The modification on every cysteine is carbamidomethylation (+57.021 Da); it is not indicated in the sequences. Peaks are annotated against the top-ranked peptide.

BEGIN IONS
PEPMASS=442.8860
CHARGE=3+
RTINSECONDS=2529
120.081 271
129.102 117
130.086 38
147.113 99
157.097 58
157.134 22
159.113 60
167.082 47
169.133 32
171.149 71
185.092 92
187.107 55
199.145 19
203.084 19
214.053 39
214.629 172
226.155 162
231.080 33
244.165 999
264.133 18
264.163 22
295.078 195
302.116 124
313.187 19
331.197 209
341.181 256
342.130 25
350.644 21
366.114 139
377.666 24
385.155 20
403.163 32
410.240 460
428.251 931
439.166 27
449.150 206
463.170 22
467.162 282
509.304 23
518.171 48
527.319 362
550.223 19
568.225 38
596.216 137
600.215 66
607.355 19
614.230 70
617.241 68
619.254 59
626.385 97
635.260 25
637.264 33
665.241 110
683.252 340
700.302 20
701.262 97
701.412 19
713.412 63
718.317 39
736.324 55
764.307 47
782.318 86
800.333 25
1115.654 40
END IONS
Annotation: y1 +K 147.113, y2 +P 244.165, y3 +S 331.197, y4 +P 428.251, y4++ 214.629, y5 +V 527.319, y5++ 264.163, y6 +V 626.385, y7 +S 713.412, b2 +M[Oxidation]M[Oxidation] 295.078, b3 +A 366.114, b4 +T 467.162, b5 +F 614.230, b6 +S 701.262, b7 +V 800.333, y1-H2O 129.102, y1-NH3 130.086, y2-H2O 226.155, y3-H2O 313.187, y3-H2O++ 157.097, y4-H2O 410.240, y5-H2O 509.304, b2-CH4SO 231.080, b3-CH4SO 302.116, b4-CH4SO 403.163, b4-H2O 449.150, b5-H2O 596.216, b6-CH4SO 637.264, b6-H2O 683.252, b7-H2O 782.318, a4 439.166, internal SV-CO 159.113, internal PS-H2O 167.082, internal VV-CO 171.149, internal PS 185.092, internal SV 187.107, internal VV 199.145, Imm-F 120.081
Putative peptide: M[Oxidation]M[Oxidation]ATFSVVPSPK - 99%
Calculated mass: 1325.6359 Da | Explained intensity: 84% | Bonds covered: 10 of 11 | Order not fixed by the main ion series: none

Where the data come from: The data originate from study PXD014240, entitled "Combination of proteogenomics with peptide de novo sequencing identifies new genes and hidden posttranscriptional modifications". Sample origin: Sordaria macrospora. Recorded for this sample: strain: R19027 (wild type); genotype: wild type; genome: PRJNA391581; material: mycelium; time: 7 days; medium: BMM liquid medium; method: trypsin digestion, pH 8. The proteins underwent trypsin digestion.